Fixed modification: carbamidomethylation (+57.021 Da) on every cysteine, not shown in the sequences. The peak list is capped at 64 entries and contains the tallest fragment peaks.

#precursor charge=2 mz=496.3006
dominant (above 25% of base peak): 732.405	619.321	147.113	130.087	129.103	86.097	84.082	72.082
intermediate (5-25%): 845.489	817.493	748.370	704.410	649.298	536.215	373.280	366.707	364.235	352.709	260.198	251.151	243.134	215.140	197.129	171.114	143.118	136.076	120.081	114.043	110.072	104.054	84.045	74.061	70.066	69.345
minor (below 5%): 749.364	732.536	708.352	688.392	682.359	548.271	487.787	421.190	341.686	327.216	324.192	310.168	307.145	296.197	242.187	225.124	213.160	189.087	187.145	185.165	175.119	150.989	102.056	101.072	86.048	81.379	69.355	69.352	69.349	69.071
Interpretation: VARYELIK
Est. probability: 0.95
Formula: C46H78N12O12
Error: +0.4 ppm
Share of listed intensity explained: 70%
Protein: Long-chain fatty acid transport protein 2 (Slc27a2, O35488)
Taxon: Mus musculus
Precursor neutral mass: 990.587 Da
Peak assignments: 147.113 = y_1+, 260.198 = y_2+, 373.280 = y_3+, 171.114 = b_2+, 327.216 = b_3+, 619.321 = b_5+, 310.168 = b_5++, 732.405 = b_6+, 366.707 = b_6++, 845.489 = b_7+, 129.103 = y_1-H2O+, 130.087 = y_1-NH3+, 242.187 = y_2-H2O+, 324.192 = y_5-H2O++, 143.118 = a_2+, 704.410 = a_6+, 817.493 = a_7+, 487.787 = prec-NH3++, 72.082 = imm V, 84.045 = imm E-H2O, 84.082 = imm K-NH3, 86.097 = imm L/I, 102.056 = imm E, 136.076 = imm Y
Probable co-eluting peptide: ELVLDNCK [z=2] - 243.134 = b_2+, 307.145 = y_2+, 421.190 = y_3+, 536.215 = y_4+, 649.298 = y_5+, 748.370 = y_6+

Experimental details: Organism of origin: Mus musculus. The sample: material: primary hepatocytes; genotype: liver-specific Cluh knockout. Digestion protease: trypsin. Measured on Q Exactive (HCD).